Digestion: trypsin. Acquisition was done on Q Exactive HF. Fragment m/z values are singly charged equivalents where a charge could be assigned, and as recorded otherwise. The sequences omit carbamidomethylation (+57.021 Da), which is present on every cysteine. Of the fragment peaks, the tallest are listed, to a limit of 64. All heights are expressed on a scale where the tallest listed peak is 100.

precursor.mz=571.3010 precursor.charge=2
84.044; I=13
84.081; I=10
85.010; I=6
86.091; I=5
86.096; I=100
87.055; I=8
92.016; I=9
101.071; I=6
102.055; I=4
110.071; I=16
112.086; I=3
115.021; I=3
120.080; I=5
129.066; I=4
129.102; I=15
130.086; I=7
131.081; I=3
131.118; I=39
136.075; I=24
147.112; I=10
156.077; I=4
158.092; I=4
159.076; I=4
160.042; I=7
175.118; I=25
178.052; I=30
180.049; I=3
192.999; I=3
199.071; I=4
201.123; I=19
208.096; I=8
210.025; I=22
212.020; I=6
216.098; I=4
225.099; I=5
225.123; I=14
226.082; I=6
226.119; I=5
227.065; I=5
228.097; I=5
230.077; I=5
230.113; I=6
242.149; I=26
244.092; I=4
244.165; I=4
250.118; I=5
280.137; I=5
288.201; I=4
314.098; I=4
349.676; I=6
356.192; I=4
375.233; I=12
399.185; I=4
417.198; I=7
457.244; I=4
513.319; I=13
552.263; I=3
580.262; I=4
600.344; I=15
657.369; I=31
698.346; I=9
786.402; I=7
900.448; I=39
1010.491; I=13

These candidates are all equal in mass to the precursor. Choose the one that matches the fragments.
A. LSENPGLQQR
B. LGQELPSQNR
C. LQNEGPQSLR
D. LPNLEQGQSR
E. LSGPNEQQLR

C, that is, LQNEGPQSLR. b and y ions with a match: 2 for A, 1 for B, 9 for C, 1 for D and 3 for E.

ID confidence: confident
Fragment matches:
ion	m/z
y1	175.118
y2	288.201
y3	375.233
y5	600.344
y6	657.369
y7	786.402
y8	900.448
b2	242.149
b3	356.192
y1-NH3	158.092
y9-H2O	1010.491
b2-NH3	225.123
internal SL	201.123
internal QS	216.098
internal NE-H2O	226.082
internal PQ	226.119
internal NE	244.092
imm E-H2O	84.044
imm L/I	86.096
imm N	87.055
imm Q	101.071
imm E	102.055
imm R-NH3	112.086